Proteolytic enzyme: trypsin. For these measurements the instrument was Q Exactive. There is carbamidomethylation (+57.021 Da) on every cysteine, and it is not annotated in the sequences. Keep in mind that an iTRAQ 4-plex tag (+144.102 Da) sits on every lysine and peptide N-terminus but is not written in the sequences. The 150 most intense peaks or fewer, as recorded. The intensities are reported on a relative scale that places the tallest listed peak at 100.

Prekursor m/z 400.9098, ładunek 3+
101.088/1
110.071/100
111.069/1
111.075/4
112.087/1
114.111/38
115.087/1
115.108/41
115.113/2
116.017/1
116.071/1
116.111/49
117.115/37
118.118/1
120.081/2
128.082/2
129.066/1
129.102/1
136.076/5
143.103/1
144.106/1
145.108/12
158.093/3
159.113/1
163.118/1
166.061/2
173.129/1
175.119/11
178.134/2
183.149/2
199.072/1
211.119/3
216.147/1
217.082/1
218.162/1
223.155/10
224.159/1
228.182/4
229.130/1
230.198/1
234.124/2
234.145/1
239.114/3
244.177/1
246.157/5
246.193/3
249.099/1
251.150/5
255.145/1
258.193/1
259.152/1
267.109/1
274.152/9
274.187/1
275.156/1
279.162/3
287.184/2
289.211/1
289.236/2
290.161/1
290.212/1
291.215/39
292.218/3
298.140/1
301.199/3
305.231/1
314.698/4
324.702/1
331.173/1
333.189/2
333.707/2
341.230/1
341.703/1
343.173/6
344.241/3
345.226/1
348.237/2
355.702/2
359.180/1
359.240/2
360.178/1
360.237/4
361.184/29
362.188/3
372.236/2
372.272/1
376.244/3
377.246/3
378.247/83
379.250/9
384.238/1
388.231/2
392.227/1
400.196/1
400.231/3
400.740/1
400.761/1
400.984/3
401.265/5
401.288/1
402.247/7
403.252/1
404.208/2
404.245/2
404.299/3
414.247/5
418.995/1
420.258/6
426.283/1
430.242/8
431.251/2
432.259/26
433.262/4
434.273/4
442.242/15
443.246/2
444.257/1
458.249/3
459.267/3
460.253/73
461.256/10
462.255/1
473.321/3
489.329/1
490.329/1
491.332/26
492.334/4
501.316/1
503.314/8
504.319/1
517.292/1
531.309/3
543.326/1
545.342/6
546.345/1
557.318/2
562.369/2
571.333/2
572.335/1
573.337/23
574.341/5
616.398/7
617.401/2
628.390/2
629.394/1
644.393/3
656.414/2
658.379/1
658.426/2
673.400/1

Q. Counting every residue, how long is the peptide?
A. A total of 8 residues.

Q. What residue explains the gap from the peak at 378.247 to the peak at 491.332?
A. The spacing comes out at 113.085. That corresponds to leucine or isoleucine (L/I), residue mass 113.084.

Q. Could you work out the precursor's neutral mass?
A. Applying (m/z − 1.00728) × 3 yields 1199.708 Da.

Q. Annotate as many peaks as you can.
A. y1 +K at 291.215, y2 +S at 378.247, y3 +I at 491.332, y4 +H at 628.390, y4^2 at 314.698, b1 +E at 274.152, b2 +S at 361.184, b3 +V at 460.253, b4 +I at 573.337, b5^2 +H at 355.702, y1-NH3 at 274.187, y2-H2O at 360.237, y3-H2O at 473.321, b2-H2O at 343.173, b3-H2O at 442.242, a1 at 246.157, a2 at 333.189, a3 at 432.259, a4 at 545.342, internal IH-CO at 223.155, internal IH at 251.150, imm(H) at 110.071, whole tag at 145.108, reporter at 114.111, reporter at 115.108, reporter at 115.113, reporter at 116.111, reporter at 117.115, imm(H) iso1 at 111.075, reporter iso1 at 118.118, internal IH-CO iso1 at 224.159, b1 iso1 at 275.156, y1 iso1 at 292.218, b2 iso1 at 362.188, y2 iso1 at 379.250, a3 iso1 at 433.262, b3-H2O iso1 at 443.246, b3 iso1 at 461.256, b3 iso2 at 462.255, y3 iso1 at 492.334, a4 iso1 at 546.345, b4 iso1 at 574.341, y4 iso1 at 629.394

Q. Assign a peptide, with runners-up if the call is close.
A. ESVIHISK
How sure: 99%

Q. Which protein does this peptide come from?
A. Transport and Golgi organization protein 1 homolog (Mia3, Q8BI84), residues 515 to 522 (shared; other genes: 1).

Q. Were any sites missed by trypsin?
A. No missed sites.

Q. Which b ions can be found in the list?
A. b1, b2, b3, b4 and b5.

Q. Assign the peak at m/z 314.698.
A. m/z 314.698 is identified as y4^2, representing the last 4 residues (HISK), charge 2+.